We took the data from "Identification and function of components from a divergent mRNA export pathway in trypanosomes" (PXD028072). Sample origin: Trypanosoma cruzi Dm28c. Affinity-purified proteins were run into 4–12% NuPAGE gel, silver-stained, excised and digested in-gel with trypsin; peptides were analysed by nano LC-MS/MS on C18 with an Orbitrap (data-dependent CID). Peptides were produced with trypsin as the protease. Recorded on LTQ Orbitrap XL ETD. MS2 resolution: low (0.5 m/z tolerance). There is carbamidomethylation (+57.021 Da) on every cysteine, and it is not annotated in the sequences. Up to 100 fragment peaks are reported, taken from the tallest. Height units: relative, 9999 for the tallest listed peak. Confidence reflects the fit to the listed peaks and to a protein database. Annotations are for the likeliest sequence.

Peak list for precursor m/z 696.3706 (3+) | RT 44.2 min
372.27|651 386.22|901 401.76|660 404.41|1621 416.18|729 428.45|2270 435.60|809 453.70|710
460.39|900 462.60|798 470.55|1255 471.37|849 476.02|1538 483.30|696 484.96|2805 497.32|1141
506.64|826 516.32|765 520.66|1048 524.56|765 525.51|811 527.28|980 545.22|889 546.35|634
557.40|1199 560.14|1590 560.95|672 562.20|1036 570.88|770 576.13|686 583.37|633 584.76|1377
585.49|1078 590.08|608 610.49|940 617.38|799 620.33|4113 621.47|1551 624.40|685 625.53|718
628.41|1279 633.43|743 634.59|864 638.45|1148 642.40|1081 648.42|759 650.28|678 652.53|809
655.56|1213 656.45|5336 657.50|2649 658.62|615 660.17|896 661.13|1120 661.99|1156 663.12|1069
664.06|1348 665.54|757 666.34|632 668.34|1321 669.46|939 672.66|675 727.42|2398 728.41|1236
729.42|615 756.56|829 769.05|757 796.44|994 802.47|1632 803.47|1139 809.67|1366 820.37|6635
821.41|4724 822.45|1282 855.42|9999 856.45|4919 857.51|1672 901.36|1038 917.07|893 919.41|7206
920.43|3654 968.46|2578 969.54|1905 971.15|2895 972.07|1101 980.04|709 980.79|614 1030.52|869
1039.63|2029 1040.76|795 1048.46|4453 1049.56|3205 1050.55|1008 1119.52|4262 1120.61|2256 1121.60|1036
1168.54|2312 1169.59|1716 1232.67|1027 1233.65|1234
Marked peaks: 620.33 is y5, 820.37 is y7 +EA, 919.41 is y8 +V, 460.39 is y8²⁺, 1048.46 is y9 +E, 1119.52 is y10 +A, 1232.67 is y11 +L, 809.67 is y15²⁺, 656.45 is b6, 727.42 is b7 +A, 855.42 is b8 +Q, 428.45 is b8²⁺, 968.46 is b9 +L, 484.96 is b9²⁺, 1039.63 is b10 +A, 1168.54 is b11 +E, 584.76 is b11²⁺, 634.59 is b12²⁺ +V, 971.15 is b18²⁺, 386.22 is y3-H2O, 621.47 is y5 isotope, 657.50 is b6 isotope, 728.41 is b7 isotope, 856.45 is b8 isotope, 920.43 is y8 isotope, 969.54 is b9 isotope, 1040.76 is b10 isotope, 1049.56 is y9 isotope, 1120.61 is y10 isotope, 1169.59 is b11 isotope
Proposed sequence: VRVDSVAQLAEVEASEKEK - firm
Monoisotopic mass: 2086.0906 Da | Error: -0.3 ppm | Intensity explained: 56% | Backbone bonds with an ion: 10 of 18 | Organism: Trypanosoma cruzi | Order not fixed by the main ion series: V1-D4, S5-V6, E13-A14, S15-E18